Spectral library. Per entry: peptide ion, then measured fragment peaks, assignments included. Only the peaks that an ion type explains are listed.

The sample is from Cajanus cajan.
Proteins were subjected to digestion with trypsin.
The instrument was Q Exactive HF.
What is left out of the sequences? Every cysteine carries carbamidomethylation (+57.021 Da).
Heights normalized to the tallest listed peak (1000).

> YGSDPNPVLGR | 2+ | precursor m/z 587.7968
136.076|566 immonium Y
158.093|33 y1-NH3
169.134|55 internal PV-CO
175.119|100 y1
184.109|33 internal PN-CO
185.165|60 internal VL-CO
193.097|87 a2
197.129|50 internal PV
212.103|194 internal PN
213.087|12 internal DP
213.159|15 internal VL
221.092|275 b2
232.141|95 y2
271.177|28 y5++
290.114|30 b3-H2O
308.124|71 b3
310.212|15 internal PVL
311.172|44 internal NPV
328.198|31 y6++
345.225|96 y3
376.725|37 y7++
405.141|44 b4-H2O
423.150|74 b4
444.293|32 y4
524.319|44 y5-NH3
541.346|535 y5
634.248|13 b6
638.364|42 y6-NH3
655.390|98 y6
735.417|20 y7-NH3
752.442|1000 y7
867.468|37 y8
954.501|49 y9
1011.523|89 y10
Est. probability: 0.99